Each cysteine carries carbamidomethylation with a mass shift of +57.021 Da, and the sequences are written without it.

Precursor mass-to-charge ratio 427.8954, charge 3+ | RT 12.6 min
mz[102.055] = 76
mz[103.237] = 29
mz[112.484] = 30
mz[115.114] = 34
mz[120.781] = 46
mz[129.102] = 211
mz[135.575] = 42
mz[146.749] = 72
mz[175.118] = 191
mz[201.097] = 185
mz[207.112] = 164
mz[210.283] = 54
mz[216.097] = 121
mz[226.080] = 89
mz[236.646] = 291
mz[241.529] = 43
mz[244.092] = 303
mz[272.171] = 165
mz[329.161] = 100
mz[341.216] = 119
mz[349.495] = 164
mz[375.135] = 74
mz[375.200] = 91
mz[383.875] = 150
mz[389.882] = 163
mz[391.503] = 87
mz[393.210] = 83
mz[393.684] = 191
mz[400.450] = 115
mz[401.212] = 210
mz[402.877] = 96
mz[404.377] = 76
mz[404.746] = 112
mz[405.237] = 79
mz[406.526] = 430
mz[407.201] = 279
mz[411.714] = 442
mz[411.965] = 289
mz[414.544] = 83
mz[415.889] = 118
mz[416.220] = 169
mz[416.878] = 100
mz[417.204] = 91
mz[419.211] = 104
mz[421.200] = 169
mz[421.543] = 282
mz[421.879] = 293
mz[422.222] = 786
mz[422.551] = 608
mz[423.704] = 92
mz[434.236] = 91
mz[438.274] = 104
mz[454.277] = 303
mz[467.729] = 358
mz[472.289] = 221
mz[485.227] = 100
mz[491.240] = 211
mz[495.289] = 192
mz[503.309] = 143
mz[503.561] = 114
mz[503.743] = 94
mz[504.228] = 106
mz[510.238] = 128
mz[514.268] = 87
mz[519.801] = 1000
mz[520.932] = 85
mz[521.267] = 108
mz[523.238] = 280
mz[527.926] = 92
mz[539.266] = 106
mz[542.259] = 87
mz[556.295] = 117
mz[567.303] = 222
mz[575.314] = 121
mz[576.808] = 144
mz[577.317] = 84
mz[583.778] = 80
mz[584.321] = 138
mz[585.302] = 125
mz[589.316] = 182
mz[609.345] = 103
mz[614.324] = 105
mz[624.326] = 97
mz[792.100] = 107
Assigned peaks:
102.055	imm. E
175.118	y1
216.097	a2
226.080	b2-H2O
236.646	y4++
244.092	b2
375.135	b3
389.882	y10+++
404.746	y7++
422.222	precursor-NH3+++
454.277	y8++
472.289	y4
519.801	y9++
575.314	y10-H2O++
584.321	y10++
609.345	y5
Sequence: NEMVAKHPVTR
Probability: 99%
Could also be: nothing close
Chemical formula: C54H92N18O16S; Share of listed intensity explained: 29%; Bonds covered: 7 of 10; Neutral mass: 1280.664 Da

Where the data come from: Experimental condition: run type: standard. Method used for fragmentation: HCD. Origin: chemical peptide synthesis.